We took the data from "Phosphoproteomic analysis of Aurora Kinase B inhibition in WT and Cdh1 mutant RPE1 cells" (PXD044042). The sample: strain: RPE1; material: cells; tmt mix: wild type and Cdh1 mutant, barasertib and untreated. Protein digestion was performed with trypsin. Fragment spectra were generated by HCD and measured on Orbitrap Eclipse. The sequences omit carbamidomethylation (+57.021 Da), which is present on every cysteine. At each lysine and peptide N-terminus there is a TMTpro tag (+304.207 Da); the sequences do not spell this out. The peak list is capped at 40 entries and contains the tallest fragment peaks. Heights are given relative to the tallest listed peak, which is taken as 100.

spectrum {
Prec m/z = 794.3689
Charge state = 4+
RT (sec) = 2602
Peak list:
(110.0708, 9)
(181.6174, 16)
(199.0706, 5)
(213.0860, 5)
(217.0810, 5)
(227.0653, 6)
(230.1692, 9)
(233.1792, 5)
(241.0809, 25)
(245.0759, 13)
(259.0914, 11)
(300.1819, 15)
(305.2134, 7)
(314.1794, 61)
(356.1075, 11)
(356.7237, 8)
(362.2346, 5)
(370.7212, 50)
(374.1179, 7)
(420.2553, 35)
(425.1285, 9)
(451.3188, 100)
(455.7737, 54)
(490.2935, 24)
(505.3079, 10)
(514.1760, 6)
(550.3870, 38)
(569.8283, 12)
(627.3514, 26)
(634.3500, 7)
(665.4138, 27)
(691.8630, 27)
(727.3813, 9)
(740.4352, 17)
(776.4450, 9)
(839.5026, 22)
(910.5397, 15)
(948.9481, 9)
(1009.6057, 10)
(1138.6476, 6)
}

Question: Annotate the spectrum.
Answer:
y1 +K	451.3188
y2 +V	550.3870
y3 +D	665.4138
b1 +G	362.2346
b2 +Q	490.2935
b3 +H	627.3514
b3²⁺	314.1794
b4 +L	740.4352
b4²⁺	370.7212
b5 +V	839.5026
b5²⁺	420.2553
b6 +A	910.5397
b6²⁺	455.7737
b7 +V	1009.6057
b7²⁺	505.3079
b8 +E	1138.6476
b8²⁺	569.8283
b9²⁺ +E	634.3500
b10²⁺ +D	691.8630
b11²⁺ +A	727.3813
y4-H2O	776.4450
internal ED-CO	217.0810
internal ED-H2O	227.0653
internal EE-H2O	241.0809
internal ED	245.0759
internal EE	259.0914
internal EED-H2O	356.1075
internal EED	374.1179
immonium H	110.0708
whole tag	305.2134

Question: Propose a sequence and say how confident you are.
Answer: GQHLVAVEEDAES(+79.97)EDEEEEDVK (0.99)

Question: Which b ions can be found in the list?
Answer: b1, b2, b3, b4, b5, b6, b7, b8, b9, b10 and b11.

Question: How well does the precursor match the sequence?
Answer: The error is +1.3 ppm, given a calculated m/z of 794.3678.